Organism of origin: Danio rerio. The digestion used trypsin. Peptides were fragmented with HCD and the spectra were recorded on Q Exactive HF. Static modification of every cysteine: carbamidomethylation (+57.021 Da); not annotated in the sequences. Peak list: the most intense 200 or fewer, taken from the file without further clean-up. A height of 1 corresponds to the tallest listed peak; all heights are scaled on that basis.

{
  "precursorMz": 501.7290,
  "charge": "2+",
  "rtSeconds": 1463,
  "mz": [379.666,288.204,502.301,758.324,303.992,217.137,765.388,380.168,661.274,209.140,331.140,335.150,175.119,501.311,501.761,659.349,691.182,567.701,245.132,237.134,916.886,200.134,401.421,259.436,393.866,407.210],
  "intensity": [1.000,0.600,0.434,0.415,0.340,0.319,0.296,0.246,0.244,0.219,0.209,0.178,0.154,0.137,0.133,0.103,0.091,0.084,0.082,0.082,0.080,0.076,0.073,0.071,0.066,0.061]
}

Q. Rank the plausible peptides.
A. MLPPNDCR (confident, 98%)

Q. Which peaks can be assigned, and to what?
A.
ion	m/z
y1	175.12
a2	217.14
b2	245.13
y5²⁺	331.14
y2	335.15
y6²⁺	379.67
y6²⁺ 13C	380.17
y5	661.27
y6	758.32